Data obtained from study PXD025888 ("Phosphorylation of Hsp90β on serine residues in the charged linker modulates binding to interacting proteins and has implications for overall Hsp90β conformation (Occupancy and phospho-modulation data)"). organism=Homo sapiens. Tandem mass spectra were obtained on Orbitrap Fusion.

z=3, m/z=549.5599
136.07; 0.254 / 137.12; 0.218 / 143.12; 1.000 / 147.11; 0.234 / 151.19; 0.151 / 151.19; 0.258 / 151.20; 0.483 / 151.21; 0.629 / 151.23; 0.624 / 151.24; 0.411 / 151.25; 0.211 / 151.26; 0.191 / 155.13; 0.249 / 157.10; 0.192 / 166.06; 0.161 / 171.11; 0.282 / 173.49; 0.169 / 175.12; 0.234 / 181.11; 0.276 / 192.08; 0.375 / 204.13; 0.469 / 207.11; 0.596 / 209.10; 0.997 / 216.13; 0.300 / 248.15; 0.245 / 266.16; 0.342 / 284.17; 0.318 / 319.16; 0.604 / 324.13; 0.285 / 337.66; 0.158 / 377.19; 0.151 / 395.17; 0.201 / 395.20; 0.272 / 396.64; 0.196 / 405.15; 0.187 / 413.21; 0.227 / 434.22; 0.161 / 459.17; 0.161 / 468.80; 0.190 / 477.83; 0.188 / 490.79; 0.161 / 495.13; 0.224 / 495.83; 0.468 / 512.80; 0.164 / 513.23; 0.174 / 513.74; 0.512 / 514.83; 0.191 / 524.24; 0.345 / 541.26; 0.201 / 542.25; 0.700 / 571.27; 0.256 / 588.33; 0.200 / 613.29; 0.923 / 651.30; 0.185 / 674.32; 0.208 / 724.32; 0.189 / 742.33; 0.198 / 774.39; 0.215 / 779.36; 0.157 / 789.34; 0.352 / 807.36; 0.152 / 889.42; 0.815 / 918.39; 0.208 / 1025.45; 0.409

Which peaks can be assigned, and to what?
y1 at 155.13; y2 at 284.17; y3 at 413.21; y3^2 at 207.11; y4 at 542.25; y5 at 613.29; y6 at 742.33; b2 at 266.16; b3 at 395.20; y1-18 at 137.12; y4-18 at 524.24; y6-18 at 724.32; b2-18 at 248.15; b3-18 at 377.19; b7-98 at 807.36; int. EAEE at 459.17

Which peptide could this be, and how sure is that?
EK(+8.01)EIS(+79.97)DDEAEEEK(+8.01) (prob. 99%)

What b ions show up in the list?
b2 and b3.

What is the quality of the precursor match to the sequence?
Theoretical m/z = 549.5599, thus error = 0.0 ppm.

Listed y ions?
y1, y2, y3, y4, y5 and y6.